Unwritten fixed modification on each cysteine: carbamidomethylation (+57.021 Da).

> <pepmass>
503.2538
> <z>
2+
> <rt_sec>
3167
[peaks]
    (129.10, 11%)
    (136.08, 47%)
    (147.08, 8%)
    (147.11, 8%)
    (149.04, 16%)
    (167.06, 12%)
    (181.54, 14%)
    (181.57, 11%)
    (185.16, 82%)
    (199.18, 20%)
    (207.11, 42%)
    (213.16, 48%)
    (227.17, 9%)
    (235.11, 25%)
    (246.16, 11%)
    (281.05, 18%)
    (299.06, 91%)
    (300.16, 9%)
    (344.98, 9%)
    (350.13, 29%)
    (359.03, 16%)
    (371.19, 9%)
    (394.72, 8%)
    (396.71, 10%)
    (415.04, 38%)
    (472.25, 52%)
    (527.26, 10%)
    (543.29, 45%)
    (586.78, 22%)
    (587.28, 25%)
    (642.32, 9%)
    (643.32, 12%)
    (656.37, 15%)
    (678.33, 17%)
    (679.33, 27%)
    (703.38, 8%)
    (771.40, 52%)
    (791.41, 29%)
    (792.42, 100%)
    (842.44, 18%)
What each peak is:
* 246.16 = y2 +AR
* 472.25 = y4 +PE
* 543.29 = y5 +A
* 656.37 = y6 +L
* 771.40 = y7 +D
* 842.44 = y8 +A
* 235.11 = b2 +YA
* 350.13 = b3 +D
* 207.11 = a2
* 300.16 = internal-ADL
* 371.19 = internal-ADLA
* 136.08 = imm Y
Plausible peptides:
1) YADLAPEAR [0.99]
Chemical formula: C44H68N12O15; Theoretical neutral mass: 1004.4927 Da; Cleavages seen: 6 of 8; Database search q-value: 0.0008; Taxon: Mus musculus; Observed mass: 1004.493 Da; Termini: one end was not made by the enzyme

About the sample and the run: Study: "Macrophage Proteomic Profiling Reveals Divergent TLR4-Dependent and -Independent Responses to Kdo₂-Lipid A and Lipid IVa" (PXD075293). The biological source of the sample is Mus musculus. Immortalized mouse bone-marrow-derived macrophages were stimulated with hexa-acylated Kdo2-lipid A or tetra-acylated lipid IVa extracellularly, by transfection, or by Pam3CSK4 priming followed by transfection (non-canonical inflammasome stimulation), and profiled by label-free proteomics. These runs are a pilot comparing acyloxyacyl hydrolase (AOAH) knockout and wild-type macrophages under double stimulation with Kdo2-lipid A. Cleavage enzyme: trypsin. Acquired on LTQ Orbitrap Elite with HCD.